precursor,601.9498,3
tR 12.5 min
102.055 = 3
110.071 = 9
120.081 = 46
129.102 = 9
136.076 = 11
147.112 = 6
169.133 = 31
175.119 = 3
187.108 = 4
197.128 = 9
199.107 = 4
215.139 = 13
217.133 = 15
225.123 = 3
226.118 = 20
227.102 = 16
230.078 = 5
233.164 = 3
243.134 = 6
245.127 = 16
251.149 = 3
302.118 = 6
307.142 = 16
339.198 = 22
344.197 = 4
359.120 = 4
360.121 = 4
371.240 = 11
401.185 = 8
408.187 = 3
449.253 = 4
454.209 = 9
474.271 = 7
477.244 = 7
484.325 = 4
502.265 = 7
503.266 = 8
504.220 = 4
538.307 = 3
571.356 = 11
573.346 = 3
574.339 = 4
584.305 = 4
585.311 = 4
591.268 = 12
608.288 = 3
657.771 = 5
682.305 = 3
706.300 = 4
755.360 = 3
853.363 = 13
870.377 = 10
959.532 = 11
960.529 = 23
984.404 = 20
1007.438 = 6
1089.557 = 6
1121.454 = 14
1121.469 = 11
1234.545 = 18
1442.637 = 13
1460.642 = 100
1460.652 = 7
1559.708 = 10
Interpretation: FPVPELHMFDHFC[+57.0215]K
Confidence in the match: 99%
Calculated monoisotopic mass: 1802.8273 Da; Matched intensity: 63%; Backbone bonds with an ion: 11 of 13; Neutral mass: 1802.828 Da
Fragment matches: [(102.055, "Imm-E"), (110.071, "Imm-H"), (120.081, "Imm-F"), (129.102, "y1-H2O"), (147.112, "y1"), (169.133, "int(PV-CO)"), (197.128, "int(PV)"), (199.107, "int(PE-CO)"), (215.139, "int(EL-CO)"), (217.133, "a2"), (225.123, "int(EL-H2O)"), (227.102, "int(PE)"), (243.134, "int(EL)"), (245.127, "b2"), (251.149, "int(LH)"), (307.142, "y2"), (344.197, "b3"), (454.209, "y3"), (477.244, "int(PELH)"), (591.268, "y4"), (608.288, "int(PELHM)"), (706.300, "y5"), (853.363, "y6"), (984.404, "y7"), (1121.469, "y8"), (1234.545, "y9"), (1442.637, "y11-H2O"), (1460.642, "y11"), (1559.708, "y12")]

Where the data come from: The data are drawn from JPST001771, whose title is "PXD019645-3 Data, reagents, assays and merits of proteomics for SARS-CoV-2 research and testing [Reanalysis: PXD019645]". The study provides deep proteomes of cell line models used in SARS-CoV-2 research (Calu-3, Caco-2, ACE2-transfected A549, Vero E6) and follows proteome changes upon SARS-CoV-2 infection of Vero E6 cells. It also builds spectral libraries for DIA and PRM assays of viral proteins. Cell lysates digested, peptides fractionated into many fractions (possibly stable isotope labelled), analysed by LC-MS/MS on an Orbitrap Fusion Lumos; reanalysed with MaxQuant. Conditions of this sample: material: cells. Digestion protease: trypsin. Instrument | Orbitrap Fusion Lumos.